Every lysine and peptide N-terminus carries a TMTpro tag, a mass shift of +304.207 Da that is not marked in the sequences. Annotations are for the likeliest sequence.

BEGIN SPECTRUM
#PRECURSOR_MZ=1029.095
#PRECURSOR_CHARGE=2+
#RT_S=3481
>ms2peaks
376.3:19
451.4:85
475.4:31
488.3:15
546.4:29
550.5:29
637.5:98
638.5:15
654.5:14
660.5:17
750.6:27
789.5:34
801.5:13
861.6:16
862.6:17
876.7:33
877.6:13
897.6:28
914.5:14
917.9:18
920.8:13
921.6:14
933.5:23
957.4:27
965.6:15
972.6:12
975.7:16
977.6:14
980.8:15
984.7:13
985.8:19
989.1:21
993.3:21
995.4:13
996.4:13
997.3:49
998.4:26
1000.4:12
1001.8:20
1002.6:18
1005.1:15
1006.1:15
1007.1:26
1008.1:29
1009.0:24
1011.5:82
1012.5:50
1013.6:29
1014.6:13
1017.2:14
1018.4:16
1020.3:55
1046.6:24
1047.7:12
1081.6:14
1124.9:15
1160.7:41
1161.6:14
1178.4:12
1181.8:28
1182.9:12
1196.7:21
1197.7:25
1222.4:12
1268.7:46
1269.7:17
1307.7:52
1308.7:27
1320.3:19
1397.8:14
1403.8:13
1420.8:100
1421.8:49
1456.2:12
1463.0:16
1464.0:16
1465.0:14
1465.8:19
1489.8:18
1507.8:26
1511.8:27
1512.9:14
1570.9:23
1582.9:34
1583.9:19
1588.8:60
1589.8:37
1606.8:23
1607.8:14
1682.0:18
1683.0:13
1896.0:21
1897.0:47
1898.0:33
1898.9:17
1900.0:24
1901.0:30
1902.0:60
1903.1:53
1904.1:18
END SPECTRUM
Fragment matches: 376.3 (b_1); 451.4 (y_1); 475.4 (b_2); 546.4 (b_3); 550.5 (y_2); 637.5 (y_3); 638.5 (y_3 isotope); 660.5 (b_4); 750.6 (y_4); 789.5 (b_5); 876.7 (b_6); 877.6 (b_6 isotope); 897.6 (y_5); 933.5 (b_7); 1011.5 (y_6); 1012.5 (y_6 isotope); 1020.3 (parent-H2O++); 1046.6 (b_8); 1047.7 (b_8 isotope); 1124.9 (y_7); 1160.7 (b_9); 1161.6 (b_9 isotope); 1181.8 (y_8); 1182.9 (y_8 isotope); 1268.7 (y_9); 1269.7 (y_9 isotope); 1307.7 (b_10); 1308.7 (b_10 isotope); 1397.8 (y_10); 1403.8 (b_11-NH3); 1420.8 (b_11); 1421.8 (b_11 isotope); 1489.8 (b_12-H2O); 1507.8 (b_12); 1511.8 (y_11); 1512.9 (y_11 isotope); 1582.9 (y_12); 1583.9 (y_12 isotope); 1588.8 (b_13-H2O); 1589.8 (b_13-H2O isotope); 1606.8 (b_13); 1607.8 (b_13 isotope); 1682.0 (y_13); 1683.0 (y_13 isotope)
Candidates:
#1 AVANESGLNFISVK [confident]
Molecular formula: C80[13C]14H155N19[15N]4O27 | Explained intensity: 56% | Bond coverage: 13 of 13 | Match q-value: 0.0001 | Protein's organism: Homo sapiens | Measured neutral mass: 2056.175 Da

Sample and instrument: Organism(s): Homo sapiens. Digestion of the proteins employed trypsin. The mass spectrometer used was Orbitrap Fusion Lumos, with CID as the fragmentation method. Fragment masses are of low resolution, good to about 0.5 m/z.